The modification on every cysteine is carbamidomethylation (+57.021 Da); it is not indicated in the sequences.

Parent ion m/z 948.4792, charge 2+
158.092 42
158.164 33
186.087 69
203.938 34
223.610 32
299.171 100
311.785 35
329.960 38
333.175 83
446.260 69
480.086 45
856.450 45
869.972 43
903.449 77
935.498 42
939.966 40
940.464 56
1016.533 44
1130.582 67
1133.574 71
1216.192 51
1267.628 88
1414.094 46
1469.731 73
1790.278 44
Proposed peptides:
1) NALQTTHNLSAQGNLGEK - near certain
PTMs: none; Elemental formula: C78H130N26O29; Precursor error: -3.1 ppm; Explained intensity: 64%; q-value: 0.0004; Protein's organism: Flavobacterium johnsoniae; Measured neutral mass: 1894.944 Da; Order not fixed by the main ion series: N1-A2, S10-N14, G16-K18
Annotated peaks: a2 = 158.092, b2 = 186.087, b3 = 299.171, y3 = 333.175, y4 = 446.260, y9 = 903.449, precursor-17^2+ = 939.966, precursor-17^2+ 13C = 940.464, y10 = 1016.533, y11 = 1130.582, b11-18 = 1133.574, y12 = 1267.628, y14 = 1469.731

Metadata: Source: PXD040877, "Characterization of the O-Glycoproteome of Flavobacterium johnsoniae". The sample analysed here came from Flavobacterium johnsoniae UW101. Protease for the digest: trypsin. MS/MS acquired on Orbitrap Fusion Lumos.